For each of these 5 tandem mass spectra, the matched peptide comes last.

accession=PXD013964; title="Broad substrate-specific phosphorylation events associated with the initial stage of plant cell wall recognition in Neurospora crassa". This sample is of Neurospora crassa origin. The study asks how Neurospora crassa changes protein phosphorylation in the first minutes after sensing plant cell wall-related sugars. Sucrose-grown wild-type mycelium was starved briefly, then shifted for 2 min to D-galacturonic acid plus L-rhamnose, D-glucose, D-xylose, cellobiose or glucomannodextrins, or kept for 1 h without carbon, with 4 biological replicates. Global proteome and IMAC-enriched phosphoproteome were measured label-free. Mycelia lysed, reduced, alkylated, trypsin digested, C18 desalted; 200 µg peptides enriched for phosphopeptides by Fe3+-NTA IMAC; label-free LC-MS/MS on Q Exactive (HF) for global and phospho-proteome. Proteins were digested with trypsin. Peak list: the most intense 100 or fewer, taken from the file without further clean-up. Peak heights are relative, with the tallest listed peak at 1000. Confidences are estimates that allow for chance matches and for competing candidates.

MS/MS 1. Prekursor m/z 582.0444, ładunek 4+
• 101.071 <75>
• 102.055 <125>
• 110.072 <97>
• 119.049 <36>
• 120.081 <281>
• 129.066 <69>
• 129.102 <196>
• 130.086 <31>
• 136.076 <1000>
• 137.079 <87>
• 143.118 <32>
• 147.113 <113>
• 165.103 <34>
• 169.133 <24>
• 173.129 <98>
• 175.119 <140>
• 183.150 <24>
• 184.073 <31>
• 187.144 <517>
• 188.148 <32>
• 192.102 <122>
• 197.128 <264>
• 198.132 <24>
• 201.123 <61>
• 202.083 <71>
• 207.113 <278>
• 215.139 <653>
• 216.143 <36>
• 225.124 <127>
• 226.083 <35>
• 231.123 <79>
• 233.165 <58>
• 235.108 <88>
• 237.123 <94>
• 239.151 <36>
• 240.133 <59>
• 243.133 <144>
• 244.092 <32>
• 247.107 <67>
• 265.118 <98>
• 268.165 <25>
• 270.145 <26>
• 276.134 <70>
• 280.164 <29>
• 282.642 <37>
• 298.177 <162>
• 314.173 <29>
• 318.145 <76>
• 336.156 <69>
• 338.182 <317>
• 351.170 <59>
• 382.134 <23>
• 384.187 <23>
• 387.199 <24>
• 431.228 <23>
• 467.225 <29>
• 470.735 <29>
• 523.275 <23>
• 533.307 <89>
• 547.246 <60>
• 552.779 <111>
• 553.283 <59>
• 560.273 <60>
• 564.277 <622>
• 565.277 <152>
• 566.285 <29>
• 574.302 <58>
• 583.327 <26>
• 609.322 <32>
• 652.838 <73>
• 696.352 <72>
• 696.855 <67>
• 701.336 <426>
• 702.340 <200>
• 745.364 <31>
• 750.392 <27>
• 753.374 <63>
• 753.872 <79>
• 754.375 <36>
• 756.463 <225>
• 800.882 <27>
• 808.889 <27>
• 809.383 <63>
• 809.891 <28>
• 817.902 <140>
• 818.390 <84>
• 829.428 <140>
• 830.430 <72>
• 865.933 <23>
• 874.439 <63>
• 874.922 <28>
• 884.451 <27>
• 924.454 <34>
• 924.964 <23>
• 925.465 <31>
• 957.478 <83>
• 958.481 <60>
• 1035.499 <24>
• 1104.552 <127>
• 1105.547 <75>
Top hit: ELAYTLENSSLFQKHPEYR
Match confidence: 0.99
Could also be: none
Precursor mass error: +2.1 ppm
Share of listed intensity explained: 72%
Backbone bonds with an ion: 16 of 18
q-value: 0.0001
From protein: NADP-specific glutamate dehydrogenase (gdh, P00369)
Species: Neurospora crassa
Interpreted peaks:
101.071,Imm-Q
102.055,a1
110.072,Imm-H
120.081,Imm-F
136.076,Imm-Y
137.079,Imm-Y isotope
173.129,int SL-CO
175.119,y1
184.073,int NS-H2O
201.123,int SL
202.083,int NS
207.113,int AY-CO
215.139,a2
216.143,a2 isotope
225.124,b2-H2O
226.083,int EN-H2O
235.108,int AY
237.123,int YT-CO
243.133,b2
244.092,int EN
247.107,int YT-H2O
265.118,int YT
276.134,int FQ
282.642,y4++
314.173,b3
318.145,int AYT-H2O
336.156,int AYT
338.182,y2
351.170,y5++
467.225,y3
470.735,y7-NH3++
547.246,y4-NH3
552.779,y8++
553.283,y8++ isotope
560.273,b5-H2O
564.277,y4
565.277,y4 isotope
566.285,y4 2nd isotope
609.322,y9++
652.838,y10++
696.352,y11++
696.855,y11++ isotope
701.336,y5
702.340,y5 isotope
753.374,y12++
753.872,y12++ isotope
754.375,y12++ 2nd isotope
808.889,y13-H2O++
809.383,y13-NH3++
809.891,y13-NH3++ isotope
817.902,y13++
829.428,y6
830.430,y6 isotope
865.933,y14-NH3++
874.439,y14++
957.478,y7
958.481,y7 isotope
1104.552,y8
1105.547,y8 isotope

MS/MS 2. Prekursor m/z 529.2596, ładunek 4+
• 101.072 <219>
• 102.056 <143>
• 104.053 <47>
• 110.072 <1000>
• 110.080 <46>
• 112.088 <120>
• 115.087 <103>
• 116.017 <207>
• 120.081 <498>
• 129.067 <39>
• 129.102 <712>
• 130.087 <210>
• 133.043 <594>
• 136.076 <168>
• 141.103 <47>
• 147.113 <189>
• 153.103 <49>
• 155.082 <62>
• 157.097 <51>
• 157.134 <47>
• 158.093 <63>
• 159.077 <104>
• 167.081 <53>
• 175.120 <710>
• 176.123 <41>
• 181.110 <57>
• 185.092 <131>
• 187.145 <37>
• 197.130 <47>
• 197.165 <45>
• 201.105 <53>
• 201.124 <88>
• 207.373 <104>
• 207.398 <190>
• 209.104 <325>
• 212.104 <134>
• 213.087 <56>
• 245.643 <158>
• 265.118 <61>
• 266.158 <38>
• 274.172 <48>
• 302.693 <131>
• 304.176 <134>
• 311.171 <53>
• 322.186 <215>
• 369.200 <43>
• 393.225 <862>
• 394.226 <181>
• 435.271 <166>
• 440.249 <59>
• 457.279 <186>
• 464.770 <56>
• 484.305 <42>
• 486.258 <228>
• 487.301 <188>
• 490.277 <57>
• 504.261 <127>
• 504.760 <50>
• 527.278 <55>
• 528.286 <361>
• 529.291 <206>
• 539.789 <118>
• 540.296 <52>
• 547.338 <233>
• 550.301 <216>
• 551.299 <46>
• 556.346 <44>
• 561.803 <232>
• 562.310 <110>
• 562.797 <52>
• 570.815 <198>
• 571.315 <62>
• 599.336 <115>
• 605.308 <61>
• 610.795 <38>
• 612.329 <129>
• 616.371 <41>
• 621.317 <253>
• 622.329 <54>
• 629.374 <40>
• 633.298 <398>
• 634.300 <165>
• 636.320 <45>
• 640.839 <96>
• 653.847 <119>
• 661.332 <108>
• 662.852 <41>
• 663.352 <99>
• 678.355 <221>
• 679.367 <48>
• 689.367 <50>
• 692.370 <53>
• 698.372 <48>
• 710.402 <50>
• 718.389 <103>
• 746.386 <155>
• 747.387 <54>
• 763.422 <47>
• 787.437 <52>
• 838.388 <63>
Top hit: HALAPMATT(+79.97)PDRPTSPSKR
Match confidence: 0.85
Could also be: HALAPMATTPDRPTS(+79.97)PSKR - 0.05
These differ only in where the modification sits.
Precursor mass error: -2.2 ppm
Share of listed intensity explained: 36%
Backbone bonds with an ion: 9 of 18
From protein: BIR-domain-containing protein (NCU06621, Q7S9P5)
Species: Neurospora crassa
Interpreted peaks under the best match:
104.053,Imm-M
110.072,Imm-H
112.088,Imm-R-NH3
158.093,y1-NH3
175.120,y1
176.123,y1 isotope
181.110,a2
209.104,b2
245.643,b5++
304.176,b3-H2O
322.186,b3
393.225,b4
394.226,b4 isotope
464.770,y8++
487.301,y4
490.277,b5
561.803,y10-H2O++
562.310,y10-H2O++ isotope
570.815,y10++
571.315,y10++ isotope
612.329,y11-H3PO4++
621.317,b6
662.852,y12-H3PO4++
698.372,y13-H3PO4++

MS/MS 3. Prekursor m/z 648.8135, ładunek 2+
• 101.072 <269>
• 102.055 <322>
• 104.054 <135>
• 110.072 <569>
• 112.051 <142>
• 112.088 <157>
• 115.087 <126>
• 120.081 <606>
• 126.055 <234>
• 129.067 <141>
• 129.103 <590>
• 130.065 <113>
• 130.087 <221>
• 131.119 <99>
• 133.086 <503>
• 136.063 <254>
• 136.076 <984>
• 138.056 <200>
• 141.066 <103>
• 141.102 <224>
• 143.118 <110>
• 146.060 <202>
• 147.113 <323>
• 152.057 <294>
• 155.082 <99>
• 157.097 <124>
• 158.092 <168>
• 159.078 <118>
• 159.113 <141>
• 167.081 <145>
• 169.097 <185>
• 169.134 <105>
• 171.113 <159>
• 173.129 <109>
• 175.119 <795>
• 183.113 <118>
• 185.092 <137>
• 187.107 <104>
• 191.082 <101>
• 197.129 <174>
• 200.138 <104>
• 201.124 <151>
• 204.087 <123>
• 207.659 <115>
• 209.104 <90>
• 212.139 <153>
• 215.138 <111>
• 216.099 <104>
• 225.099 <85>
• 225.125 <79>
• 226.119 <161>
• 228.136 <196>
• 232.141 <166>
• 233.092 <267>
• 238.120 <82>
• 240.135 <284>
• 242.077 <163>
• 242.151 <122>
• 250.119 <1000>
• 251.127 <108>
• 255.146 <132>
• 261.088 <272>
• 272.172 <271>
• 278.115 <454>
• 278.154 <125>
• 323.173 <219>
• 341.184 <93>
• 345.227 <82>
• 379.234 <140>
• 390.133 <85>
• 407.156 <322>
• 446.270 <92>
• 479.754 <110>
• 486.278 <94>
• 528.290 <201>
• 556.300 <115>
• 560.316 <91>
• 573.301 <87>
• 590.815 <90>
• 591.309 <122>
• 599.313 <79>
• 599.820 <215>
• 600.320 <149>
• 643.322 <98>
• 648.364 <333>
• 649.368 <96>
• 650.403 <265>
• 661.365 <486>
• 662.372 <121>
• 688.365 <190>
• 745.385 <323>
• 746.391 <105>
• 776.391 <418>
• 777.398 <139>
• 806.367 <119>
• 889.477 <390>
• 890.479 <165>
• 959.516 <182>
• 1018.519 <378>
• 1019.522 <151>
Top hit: NYEIDTNTIGR at M+1
Match confidence: 0.90
Could also be: none
Share of listed intensity explained: 35%
Backbone bonds with an ion: 9 of 10
Interpreted peaks:
102.055,Imm-E
112.088,Imm-R-NH3
136.076,Imm-Y
158.092,y1-NH3
175.119,y1
232.141,y2
250.119,a2
261.088,b2-NH3
278.115,b2
345.227,y3
390.133,b3-NH3
407.156,b3
446.270,y4
560.316,y5
661.365,y6
662.372,y6 isotope
776.391,y7
777.398,y7 isotope
889.477,y8
890.479,y8 isotope
1018.519,y9
1019.522,y9 isotope

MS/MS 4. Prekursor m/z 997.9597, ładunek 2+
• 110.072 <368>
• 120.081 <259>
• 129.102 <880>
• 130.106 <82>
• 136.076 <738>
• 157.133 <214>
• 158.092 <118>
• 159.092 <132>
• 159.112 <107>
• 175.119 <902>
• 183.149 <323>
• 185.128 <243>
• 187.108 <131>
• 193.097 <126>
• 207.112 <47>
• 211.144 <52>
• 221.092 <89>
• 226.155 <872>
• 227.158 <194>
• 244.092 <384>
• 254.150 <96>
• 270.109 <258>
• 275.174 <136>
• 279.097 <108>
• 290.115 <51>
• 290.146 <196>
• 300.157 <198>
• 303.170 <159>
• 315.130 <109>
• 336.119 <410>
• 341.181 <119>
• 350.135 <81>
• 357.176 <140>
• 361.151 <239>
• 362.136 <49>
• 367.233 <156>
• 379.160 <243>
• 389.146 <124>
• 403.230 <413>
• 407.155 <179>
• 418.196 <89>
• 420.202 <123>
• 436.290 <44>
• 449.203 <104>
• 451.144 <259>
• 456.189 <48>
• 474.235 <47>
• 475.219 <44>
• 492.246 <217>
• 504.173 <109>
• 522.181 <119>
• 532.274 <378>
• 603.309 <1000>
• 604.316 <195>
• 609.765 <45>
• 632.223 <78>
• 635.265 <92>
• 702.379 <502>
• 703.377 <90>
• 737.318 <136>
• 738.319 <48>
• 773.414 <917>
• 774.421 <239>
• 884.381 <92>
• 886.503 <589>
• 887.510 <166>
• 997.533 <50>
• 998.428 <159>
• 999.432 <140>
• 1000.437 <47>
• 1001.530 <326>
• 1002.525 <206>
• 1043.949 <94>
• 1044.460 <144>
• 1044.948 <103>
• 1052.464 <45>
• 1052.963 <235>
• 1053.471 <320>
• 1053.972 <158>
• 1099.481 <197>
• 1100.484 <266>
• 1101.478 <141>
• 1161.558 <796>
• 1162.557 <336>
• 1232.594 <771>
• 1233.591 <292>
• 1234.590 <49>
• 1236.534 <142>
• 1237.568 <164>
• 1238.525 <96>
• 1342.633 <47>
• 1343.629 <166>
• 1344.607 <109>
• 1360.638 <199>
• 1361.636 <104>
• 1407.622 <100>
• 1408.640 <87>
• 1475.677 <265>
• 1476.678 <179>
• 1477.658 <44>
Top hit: IADGYDQAC(+57.02)DIAVAELDR
Match confidence: 0.99
Could also be: none
Precursor mass error: -0.1 ppm
Share of listed intensity explained: 58%
Backbone bonds with an ion: 16 of 17
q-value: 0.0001
From protein: T-complex protein 1 subunit epsilon (NCU03980, Q7RXK1)
Species: Neurospora crassa
Interpreted peaks:
136.076,Imm-Y
157.133,a2
158.092,y1-NH3
175.119,y1
185.128,b2
193.097,int GY-CO
221.092,int GY
244.092,int DQ
279.097,int YD
290.146,y2
300.157,b3
315.130,int DQA
336.119,int DGY
357.176,b4
389.146,int C(+57.02)DI
403.230,y3
407.155,int YDQ
451.144,int DGYD
532.274,y4
603.309,y5
604.316,y5 isotope
635.265,b6
702.379,y6
703.377,y6 isotope
773.414,y7
774.421,y7 isotope
886.503,y8
887.510,y8 isotope
1001.530,y9
1002.525,y9 isotope
1161.558,y10
1162.557,y10 isotope
1232.594,y11
1233.591,y11 isotope
1234.590,y11 2nd isotope
1342.633,y12-H2O
1343.629,y12-NH3
1360.638,y12
1361.636,y12 isotope
1475.677,y13
1476.678,y13 isotope

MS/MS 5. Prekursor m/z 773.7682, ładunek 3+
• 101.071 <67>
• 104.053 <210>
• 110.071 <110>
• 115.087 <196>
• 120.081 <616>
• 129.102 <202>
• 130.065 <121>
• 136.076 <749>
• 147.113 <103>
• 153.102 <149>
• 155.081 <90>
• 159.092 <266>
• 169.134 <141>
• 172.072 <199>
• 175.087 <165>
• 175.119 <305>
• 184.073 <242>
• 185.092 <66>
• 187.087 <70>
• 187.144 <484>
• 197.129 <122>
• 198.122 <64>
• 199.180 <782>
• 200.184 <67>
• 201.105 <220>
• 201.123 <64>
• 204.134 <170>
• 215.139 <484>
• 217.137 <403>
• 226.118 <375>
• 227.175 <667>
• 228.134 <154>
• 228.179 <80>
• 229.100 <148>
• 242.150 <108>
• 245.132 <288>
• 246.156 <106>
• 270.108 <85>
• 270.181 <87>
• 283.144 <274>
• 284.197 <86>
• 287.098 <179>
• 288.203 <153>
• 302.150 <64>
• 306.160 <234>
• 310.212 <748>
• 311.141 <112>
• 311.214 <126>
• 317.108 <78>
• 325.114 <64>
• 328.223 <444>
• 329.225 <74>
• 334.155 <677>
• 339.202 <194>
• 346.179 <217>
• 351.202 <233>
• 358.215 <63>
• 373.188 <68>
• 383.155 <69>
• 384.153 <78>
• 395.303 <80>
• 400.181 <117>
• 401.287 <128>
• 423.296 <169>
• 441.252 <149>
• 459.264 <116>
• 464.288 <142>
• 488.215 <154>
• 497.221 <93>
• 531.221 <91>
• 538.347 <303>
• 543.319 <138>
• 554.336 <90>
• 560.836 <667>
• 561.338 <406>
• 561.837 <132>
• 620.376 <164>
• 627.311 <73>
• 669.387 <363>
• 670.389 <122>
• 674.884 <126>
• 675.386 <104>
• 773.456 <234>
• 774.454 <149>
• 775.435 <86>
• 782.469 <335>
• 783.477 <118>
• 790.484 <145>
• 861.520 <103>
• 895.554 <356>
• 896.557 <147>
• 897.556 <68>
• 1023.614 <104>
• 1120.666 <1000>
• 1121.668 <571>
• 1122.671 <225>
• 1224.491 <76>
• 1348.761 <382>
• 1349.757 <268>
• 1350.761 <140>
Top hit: ILTIMLNGDPMPQLLMHIIR
Match confidence: 0.90
Could also be: none
Precursor mass error: +6.5 ppm
Share of listed intensity explained: 52%
Backbone bonds with an ion: 12 of 19
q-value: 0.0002
From protein: Coatomer subunit beta (NCU04404, Q7RZ70)
Species: Neurospora crassa
Interpreted peaks:
101.071,Imm-Q
104.053,Imm-M
110.071,Imm-H
175.119,y1
199.180,a2
200.184,a2 isotope
227.175,b2
228.179,b2 isotope
270.108,int GDP
287.098,int NGD
288.203,y2
310.212,b3-H2O
311.214,b3-H2O isotope
328.223,b3
329.225,b3 isotope
339.202,int PQL
346.179,int TIM
358.215,int IML
384.153,int NGDP
400.181,int LNGD
401.287,y3
423.296,b4-H2O
459.264,int LTIM
538.347,y4
554.336,b5-H2O
560.836,y9++
561.338,y9++ isotope
561.837,y9++ 2nd isotope
669.387,y5
670.389,y5 isotope
674.884,y11++
675.386,y11++ isotope
782.469,y6
783.477,y6 isotope
895.554,y7
896.557,y7 isotope
897.556,y7 2nd isotope
1023.614,y8
1120.666,y9
1121.668,y9 isotope
1122.671,y9 2nd isotope
1348.761,y11
1349.757,y11 isotope
1350.761,y11 2nd isotope